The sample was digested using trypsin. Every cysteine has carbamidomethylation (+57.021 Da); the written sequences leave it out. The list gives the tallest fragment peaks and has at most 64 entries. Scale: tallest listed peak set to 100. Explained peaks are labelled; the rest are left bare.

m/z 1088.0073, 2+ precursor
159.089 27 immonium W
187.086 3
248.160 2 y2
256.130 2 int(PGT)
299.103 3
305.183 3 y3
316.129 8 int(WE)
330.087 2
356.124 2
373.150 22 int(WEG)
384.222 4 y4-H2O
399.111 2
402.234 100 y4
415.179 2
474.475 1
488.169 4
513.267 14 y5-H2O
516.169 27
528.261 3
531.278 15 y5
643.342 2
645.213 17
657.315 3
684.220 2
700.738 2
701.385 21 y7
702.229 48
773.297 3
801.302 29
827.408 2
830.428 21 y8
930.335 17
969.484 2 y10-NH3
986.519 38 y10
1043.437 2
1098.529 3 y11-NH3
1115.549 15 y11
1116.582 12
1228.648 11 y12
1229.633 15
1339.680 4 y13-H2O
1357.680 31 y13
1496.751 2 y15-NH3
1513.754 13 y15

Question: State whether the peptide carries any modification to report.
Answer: No modifications to list.

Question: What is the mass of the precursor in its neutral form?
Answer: First m/z − 1.00728, then × 2: 2174.000 Da.

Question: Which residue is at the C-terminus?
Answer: Lysine [K].

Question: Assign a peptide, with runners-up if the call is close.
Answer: CWWEGVELEGVEGLEPGTK
Reliability: fairly high
Next best: WCWEGVELEGVEGLEPGTK (very low)